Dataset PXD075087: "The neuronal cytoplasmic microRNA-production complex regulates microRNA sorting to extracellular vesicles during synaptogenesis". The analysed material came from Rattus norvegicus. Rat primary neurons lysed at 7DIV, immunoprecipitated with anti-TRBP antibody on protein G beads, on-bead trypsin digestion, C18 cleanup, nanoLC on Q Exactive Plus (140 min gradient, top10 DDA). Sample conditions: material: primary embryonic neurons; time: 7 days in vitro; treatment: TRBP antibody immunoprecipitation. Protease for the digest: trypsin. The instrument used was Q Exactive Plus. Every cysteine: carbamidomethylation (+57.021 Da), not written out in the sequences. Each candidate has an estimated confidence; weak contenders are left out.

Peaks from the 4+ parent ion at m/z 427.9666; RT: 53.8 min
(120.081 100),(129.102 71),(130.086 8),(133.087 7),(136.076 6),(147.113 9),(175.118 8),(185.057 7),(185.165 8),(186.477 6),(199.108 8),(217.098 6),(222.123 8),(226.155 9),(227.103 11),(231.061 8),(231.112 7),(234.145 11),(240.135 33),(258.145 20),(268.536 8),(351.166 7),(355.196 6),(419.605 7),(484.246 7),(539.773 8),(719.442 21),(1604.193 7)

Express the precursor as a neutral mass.
1707.837 Da; that is (m/z − 1.00728) times 4.

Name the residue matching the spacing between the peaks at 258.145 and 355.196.
gap=97.051; residue=proline (P); residue mass=97.053

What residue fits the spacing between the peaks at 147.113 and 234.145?
The difference is 87.032, which corresponds to serine (S), residue mass 87.032.

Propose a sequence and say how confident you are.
{"KEPEFDDEPKFISK": 0.99}

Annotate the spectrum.
120.081 [Imm-F], 129.102 [y1-H2O], 130.086 [y1-NH3], 147.113 [y1], 199.108 [internal-EP-CO], 226.155 [internal-PK], 227.103 [internal-EP], 231.061 [internal-DD], 234.145 [y2], 240.135 [b2-H2O], 258.145 [b2], 355.196 [b3], 484.246 [b4], 539.773 [y9^2], 719.442 [y6]

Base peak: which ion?
The m/z 120.081 peak is Imm-F, meaning the immonium ion of phenylalanine.